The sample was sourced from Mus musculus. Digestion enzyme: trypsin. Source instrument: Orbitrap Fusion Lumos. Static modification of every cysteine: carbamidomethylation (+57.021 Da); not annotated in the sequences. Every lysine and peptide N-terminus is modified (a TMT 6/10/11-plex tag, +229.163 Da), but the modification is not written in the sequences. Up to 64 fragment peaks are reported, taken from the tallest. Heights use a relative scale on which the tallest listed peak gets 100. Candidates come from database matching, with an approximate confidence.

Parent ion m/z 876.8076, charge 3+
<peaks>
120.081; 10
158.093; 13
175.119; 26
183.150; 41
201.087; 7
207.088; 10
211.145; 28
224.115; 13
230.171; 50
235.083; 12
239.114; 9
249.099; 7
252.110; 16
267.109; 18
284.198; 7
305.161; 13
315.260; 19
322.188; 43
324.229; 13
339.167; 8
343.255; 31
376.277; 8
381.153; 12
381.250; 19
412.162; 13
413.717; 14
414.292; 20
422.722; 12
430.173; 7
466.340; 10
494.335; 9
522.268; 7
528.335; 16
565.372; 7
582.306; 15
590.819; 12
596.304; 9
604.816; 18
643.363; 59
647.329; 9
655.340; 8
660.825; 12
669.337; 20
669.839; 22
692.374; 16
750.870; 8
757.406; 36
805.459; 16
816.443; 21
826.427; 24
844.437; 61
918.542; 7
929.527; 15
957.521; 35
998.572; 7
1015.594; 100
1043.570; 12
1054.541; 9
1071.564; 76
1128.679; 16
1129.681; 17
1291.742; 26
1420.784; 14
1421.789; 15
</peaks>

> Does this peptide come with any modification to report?
None.

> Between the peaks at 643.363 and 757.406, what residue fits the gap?
The observed gap, 114.043, agrees with the residue mass of asparagine (N), 114.043.

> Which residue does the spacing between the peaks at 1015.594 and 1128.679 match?
The spacing of 113.085 matches leucine or isoleucine (L/I), whose residue mass is 113.084.

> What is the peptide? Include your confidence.
#1 IANDNSLNHEYLPILGLAEFR - secure

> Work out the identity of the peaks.
y1	175.119
y2	322.188
y4	522.268
y6	692.374
y7	805.459
y8	918.542
y9	1015.594
y10	1128.679
y11	1291.742
y12	1420.784
b1	343.255
b2	414.292
b3	528.335
b4	643.363
b5	757.406
b6	844.437
b7	957.521
b8	1071.564
b9++	604.816
b10++	669.337
b11++	750.870
y1-NH3	158.093
y2-NH3	305.161
y9-NH3	998.572
b6-H2O	826.427
b8-NH3	1054.541
b9-NH3++	596.304
b10-NH3++	660.825
a1	315.260
a6	816.443
a7	929.527
a8	1043.570
int LP-CO	183.150
int AE	201.087
int LP	211.145
int NH-CO	224.115
int HE-CO	239.114
int HE-H2O	249.099
int NH	252.110
int HE	267.109
int ILG	284.198
int LPI	324.229
int NHE	381.153
int PILG	381.250
int HEY-H2O	412.162
int HEY	430.173
int PILGL	494.335
int PILGLA	565.372
F immonium	120.081
whole tag	230.171
b10++ 13C	669.839
y10 13C	1129.681
y12 13C	1421.789

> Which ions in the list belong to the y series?
y1, y2, y4, y6, y7, y8, y9, y10, y11 and y12.

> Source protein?
Aspartate aminotransferase, cytoplasmic (Got1, P05201), residues 61 to 81.